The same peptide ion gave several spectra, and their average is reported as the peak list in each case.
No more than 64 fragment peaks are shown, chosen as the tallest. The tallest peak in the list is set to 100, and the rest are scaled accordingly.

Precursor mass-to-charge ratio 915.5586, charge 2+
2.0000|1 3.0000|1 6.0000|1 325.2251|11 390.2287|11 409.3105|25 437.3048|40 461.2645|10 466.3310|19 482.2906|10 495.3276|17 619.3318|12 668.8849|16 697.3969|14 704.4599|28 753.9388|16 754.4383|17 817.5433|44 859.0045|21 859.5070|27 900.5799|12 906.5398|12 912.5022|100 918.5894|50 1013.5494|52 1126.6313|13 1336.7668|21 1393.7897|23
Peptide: LPLIGPLLTPPVSAASVGK, probability 99%
Molecular formula: C86H148N20O23
Calculated monoisotopic mass: 1829.1026 Da
Intensity explained: 90%
Bond coverage: 10 of 18
Identified fragments: {"y4": 390.2287, "y5": 461.2645, "y7": 619.3318, "y10": 912.5022, "y11": 1013.5494, "y12": 1126.6313, "y14": 1336.7668, "y14 2+": 668.8849, "y15": 1393.7897, "y15 2+": 697.3969, "y16 2+": 753.9388, "y18 2+": 859.0045, "b4": 437.3048, "b7": 704.4599, "b8": 817.5433, "b9": 918.5894, "b9-H2O": 900.5799, "a4": 409.3105, "precursor-H2O 2+": 906.5398, "y16 2+ isotope": 754.4383, "y18 2+ isotope": 859.5070}

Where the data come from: Organism of origin: Zea mays. How were the ions fragmented? By CID.